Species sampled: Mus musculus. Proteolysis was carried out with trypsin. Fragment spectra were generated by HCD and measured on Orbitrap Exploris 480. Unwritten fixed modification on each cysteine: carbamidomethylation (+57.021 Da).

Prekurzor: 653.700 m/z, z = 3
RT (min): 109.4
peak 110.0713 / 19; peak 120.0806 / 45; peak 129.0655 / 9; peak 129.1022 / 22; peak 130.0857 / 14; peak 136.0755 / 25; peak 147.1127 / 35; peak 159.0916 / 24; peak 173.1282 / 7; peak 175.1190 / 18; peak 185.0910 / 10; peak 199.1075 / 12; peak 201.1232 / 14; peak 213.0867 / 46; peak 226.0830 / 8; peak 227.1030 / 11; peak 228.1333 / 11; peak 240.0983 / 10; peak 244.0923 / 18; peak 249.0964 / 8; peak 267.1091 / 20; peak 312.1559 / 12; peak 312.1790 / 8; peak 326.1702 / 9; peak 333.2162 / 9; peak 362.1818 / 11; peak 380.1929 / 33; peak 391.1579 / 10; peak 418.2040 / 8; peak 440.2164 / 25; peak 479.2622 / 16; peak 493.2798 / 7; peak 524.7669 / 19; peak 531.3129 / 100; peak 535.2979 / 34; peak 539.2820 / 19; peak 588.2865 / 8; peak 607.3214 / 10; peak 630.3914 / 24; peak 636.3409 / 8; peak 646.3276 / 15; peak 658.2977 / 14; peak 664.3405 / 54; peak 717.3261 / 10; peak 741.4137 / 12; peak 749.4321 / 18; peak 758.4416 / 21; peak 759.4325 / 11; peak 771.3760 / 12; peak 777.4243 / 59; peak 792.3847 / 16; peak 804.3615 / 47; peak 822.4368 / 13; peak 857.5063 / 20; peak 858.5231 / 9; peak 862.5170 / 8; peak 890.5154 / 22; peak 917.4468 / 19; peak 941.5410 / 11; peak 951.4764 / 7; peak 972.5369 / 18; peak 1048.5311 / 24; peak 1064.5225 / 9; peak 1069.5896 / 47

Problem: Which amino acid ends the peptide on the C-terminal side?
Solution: Residue: lysine (K).

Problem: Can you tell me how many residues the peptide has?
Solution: It has 18 residues.

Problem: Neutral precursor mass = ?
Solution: Using (m/z − 1.00728) × 3, the mass is 1958.078 Da.

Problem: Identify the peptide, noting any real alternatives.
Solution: EHLVQGLLPDVQVPTSVK, 0.99

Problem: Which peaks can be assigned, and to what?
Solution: 147.11 y(1) | 333.22 y(3) | 531.31 y(5) | 758.44 y(7) | 857.51 y(8) | 972.54 y(9) | 1069.59 y(10) | 535.30 y(10)²⁺ | 267.11 b(2) | 380.19 b(3) | 479.26 b(4) | 607.32 b(5) | 664.34 b(6) | 777.42 b(7) | 890.52 b(8) | 129.10 y(1)-H2O | 130.09 y(1)-NH3 | 741.41 y(7)-NH3 | 249.10 b(2)-H2O | 362.18 b(3)-H2O | 646.33 b(6)-H2O | 749.43 a(7) | 862.52 a(8) | 185.09 int PD-CO | 199.11 int PT | 213.09 int PD | 228.13 int VQ | 312.16 int PDV | 326.17 int LPD | 440.22 int PDVQ | 539.28 int PDVQV | 110.07 immonium H

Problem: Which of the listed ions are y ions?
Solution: y1, y3, y5, y7, y8, y9 and y10.

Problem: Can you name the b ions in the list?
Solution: b2, b3, b4, b5, b6, b7 and b8.

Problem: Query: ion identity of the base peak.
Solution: m/z 531.3129 represents y(5), namely the last 5 residues (PTSVK), charge 1+.

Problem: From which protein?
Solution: Structural maintenance of chromosomes flexible hinge domain-containing protein 1 (Smchd1, Q6P5D8), residues 1103 to 1120.